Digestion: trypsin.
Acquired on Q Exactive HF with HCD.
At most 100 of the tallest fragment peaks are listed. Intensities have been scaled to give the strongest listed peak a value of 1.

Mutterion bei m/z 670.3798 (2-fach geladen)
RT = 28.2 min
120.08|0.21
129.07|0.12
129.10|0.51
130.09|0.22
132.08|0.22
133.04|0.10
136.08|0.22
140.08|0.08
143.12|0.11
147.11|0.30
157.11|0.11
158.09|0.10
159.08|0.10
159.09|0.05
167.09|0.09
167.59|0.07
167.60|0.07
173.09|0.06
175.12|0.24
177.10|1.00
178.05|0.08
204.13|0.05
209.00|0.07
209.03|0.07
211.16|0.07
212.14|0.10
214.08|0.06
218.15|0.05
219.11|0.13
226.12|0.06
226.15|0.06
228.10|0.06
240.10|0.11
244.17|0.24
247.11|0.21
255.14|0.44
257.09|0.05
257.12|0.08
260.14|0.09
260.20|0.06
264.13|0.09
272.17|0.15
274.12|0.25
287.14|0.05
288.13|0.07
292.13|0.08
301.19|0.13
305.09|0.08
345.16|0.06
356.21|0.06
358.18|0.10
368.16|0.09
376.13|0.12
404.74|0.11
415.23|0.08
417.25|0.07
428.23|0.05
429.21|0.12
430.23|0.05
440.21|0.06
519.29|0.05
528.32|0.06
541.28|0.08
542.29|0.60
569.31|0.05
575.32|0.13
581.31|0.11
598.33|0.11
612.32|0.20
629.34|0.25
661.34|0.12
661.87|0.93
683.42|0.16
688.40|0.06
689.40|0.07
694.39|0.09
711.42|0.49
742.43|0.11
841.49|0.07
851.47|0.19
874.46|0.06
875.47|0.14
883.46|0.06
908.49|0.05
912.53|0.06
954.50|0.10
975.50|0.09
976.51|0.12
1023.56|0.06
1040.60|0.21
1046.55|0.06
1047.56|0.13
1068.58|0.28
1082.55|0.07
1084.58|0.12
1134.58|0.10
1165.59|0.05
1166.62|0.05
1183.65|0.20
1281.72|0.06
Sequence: RVD(+57.02)AVIPPYPR, probability 0.90
PTMs: carbamidomethylation on D3; Error: +3.2 ppm; Cleavages seen: 9 of 10; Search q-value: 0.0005; Order not fixed by the main ion series: P8-Y9
Ions assigned:
- 175.12: y1
- 272.17: y2
- 629.34: y5
- 742.43: y6
- 841.49: y7
- 912.53: y8
- 1084.58: y9
- 1183.65: y10
- 428.23: b3
- 598.33: b5
- 711.42: b6
- 356.21: b6++
- 404.74: b7++
- 1068.58: b9
- 157.11: y1-H2O
- 158.09: y1-NH3
- 255.14: y2-NH3
- 612.32: y5-NH3
- 1166.62: y10-NH3
- 581.31: b5-NH3
- 694.39: b6-NH3
- 683.42: a6
- 661.87: parent-NH3++
- 358.18: int PPY
- 136.08: Imm-Y